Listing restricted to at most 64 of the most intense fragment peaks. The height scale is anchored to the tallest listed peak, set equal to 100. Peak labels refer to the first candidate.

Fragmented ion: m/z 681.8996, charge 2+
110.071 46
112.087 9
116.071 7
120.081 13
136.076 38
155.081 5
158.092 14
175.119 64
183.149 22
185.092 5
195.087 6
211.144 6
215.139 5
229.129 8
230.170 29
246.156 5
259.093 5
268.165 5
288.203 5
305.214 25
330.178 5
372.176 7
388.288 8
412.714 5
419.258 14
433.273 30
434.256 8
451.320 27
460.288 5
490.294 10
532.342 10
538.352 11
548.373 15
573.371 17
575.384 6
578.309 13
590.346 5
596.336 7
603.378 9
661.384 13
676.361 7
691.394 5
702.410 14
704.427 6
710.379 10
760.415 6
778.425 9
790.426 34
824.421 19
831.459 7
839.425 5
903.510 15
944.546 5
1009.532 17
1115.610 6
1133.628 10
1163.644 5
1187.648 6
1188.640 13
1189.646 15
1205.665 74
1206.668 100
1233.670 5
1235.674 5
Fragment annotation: 112.09 = R-NH3 immonium, 158.09 = y1-NH3, 175.12 = y1, 229.13 = y2-NH3, 246.16 = y2, 305.21 = whole tag, 330.18 = y3-NH3, 372.18 = internal-IEE, 419.26 = b1, 460.29 = y4, 532.34 = b2, 573.37 = y5, 661.38 = b3, 702.41 = y6, 790.43 = b4, 831.46 = y7, 903.51 = b5, 944.55 = y8
Possible sequences:
1. [TMTpro]-NIEEILTAR - 99%
Precursor mass error: +0.5 ppm | Cleavages seen: 7 of 8 | From protein: DNL-type zinc finger protein (DNLZ, Q5SXM8) | Residues: 124-132 | Order taken from the database: L6-T7

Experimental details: Derived from Homo sapiens. The digesting enzyme was trypsin. The peptide ions were fragmented by HCD; the mass spectrometer was Orbitrap Exploris 480.